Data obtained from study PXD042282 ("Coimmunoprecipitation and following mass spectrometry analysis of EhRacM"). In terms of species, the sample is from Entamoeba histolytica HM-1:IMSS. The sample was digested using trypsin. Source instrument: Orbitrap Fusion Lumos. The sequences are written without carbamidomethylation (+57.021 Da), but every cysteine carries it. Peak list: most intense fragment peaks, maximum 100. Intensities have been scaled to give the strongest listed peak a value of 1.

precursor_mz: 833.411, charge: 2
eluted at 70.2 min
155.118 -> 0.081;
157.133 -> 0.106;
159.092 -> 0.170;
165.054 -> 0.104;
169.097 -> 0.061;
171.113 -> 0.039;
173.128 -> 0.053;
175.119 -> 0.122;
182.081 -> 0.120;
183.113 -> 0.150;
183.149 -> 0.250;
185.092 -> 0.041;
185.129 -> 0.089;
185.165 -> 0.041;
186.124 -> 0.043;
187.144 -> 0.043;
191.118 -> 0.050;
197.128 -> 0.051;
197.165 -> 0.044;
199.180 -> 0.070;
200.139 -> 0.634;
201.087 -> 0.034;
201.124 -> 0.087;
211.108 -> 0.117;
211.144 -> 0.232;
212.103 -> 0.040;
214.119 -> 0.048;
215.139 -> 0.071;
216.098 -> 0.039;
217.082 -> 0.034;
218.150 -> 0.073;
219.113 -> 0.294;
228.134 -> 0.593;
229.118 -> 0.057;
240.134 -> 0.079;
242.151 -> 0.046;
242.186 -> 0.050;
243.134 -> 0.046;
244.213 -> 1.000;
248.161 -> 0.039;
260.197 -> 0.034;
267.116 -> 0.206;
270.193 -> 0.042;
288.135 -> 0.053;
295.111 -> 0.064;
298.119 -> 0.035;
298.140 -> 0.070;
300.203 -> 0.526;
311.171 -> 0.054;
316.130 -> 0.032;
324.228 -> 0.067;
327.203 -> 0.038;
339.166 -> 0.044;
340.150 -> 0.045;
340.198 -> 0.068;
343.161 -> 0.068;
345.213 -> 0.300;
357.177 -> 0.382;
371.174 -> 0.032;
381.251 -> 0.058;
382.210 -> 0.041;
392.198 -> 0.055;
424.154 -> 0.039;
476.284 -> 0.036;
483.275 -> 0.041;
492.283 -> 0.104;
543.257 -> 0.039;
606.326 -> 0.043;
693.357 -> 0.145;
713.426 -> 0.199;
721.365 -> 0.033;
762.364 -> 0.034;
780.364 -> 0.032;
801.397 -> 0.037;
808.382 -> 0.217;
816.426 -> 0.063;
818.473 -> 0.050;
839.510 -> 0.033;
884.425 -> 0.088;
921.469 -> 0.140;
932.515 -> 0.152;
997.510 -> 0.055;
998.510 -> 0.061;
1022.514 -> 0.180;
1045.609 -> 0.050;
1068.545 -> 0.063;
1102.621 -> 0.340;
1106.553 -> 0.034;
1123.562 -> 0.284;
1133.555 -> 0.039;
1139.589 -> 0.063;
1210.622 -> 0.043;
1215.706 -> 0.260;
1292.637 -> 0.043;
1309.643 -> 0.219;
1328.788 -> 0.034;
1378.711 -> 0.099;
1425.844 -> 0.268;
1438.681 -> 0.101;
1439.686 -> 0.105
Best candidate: NLEWTTIDSNFPTK
Reliability: 99%
Lower-ranked matches: none in contention
Modified residues: none
Elemental formula: C75H112N18O25
Backbone bonds with an ion: 11 of 13
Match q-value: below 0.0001
Observed mass: 1664.807 Da
Assignments:
248.161  y2+
345.213  y3+
492.283  y4+
606.326  y5+
693.357  y6+
808.382  y7+
921.469  y8+
1022.514  y9+
1123.562  y10+
1309.643  y11+
1438.681  y12+
228.134  b2+
357.177  b3+
543.257  b4+
327.203  y3-H2O+
211.108  b2-NH3+
339.166  b3-H2O+
340.150  b3-NH3+
200.139  a2+
159.092  Imm-W
1439.686  y12+ iso1
Likely co-fragmented peptide: SSIPAAAAIYSFNPTR [z=2] - y1+ 175.119, y6+ 721.365, y7+ 884.425, y8+ 997.510, y9+ 1068.545, y10+ 1139.589, y11+ 1210.622, y13+ 1378.711